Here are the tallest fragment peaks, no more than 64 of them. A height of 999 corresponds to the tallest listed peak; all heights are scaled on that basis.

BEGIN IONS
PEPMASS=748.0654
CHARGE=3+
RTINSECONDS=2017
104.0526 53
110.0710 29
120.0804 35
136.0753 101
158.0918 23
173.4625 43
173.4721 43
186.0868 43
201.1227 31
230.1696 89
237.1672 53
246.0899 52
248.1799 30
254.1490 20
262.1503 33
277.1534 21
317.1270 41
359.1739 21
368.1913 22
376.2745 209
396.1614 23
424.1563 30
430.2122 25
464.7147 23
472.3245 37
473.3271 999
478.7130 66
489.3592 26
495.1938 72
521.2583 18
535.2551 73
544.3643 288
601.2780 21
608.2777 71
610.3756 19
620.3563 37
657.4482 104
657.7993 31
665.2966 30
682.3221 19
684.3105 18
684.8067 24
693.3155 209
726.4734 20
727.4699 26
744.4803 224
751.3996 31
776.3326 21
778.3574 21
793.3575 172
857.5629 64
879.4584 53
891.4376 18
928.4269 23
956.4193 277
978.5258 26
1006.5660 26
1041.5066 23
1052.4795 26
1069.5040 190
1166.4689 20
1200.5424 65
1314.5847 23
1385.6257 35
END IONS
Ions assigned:
104.0526  immonium M
110.0710  immonium H
136.0753  immonium Y
158.0918  internal GQ-CO
186.0868  internal GQ
201.1227  internal LS
230.1696  cleaved tag
237.1672  y2++
246.0899  internal MN
277.1534  internal YL
317.1270  internal MNA
359.1739  internal LMN
376.2745  y1
396.1614  a4
424.1563  b4
430.2122  internal LMNA
473.3271  y2
478.7130  b9++
495.1938  b5
535.2551  b10++
544.3643  y3
608.2777  b6
657.4482  y4
657.7993  b12++
665.2966  b7
684.3105  b13-H2O++
684.8067  b13-NH3++
693.3155  b13++
726.4734  y5-H2O
744.4803  y5
776.3326  b8-NH3
793.3575  b8
857.5629  y6
928.4269  a9
956.4193  b9
1041.5066  a10
1052.4795  b10-NH3
1069.5040  b10
1200.5424  b11
1314.5847  b12
1385.6257  b13
Putative IDs:
1. DGNHALGQYLMNALSLAPK[TMT6plex] 0.99
Bonds covered: 15 of 18; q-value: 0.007; Protein's organism: Chaetomium thermophilum; Neutral mass: 2241.174 Da

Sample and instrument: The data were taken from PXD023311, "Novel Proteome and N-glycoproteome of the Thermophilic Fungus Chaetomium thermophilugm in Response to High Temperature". The sample was sourced from Thermochaetoides thermophila. Experimental condition: strain: CGMCC 3.17990; material: mycelium; medium: CCM medium; time: 3 days growth; temperature: 30, 50 and 55 °C mixed in one TMT set; fraction: 1. The peptides result from digestion with trypsin. Spectra were recorded on Q Exactive Plus using HCD fragmentation.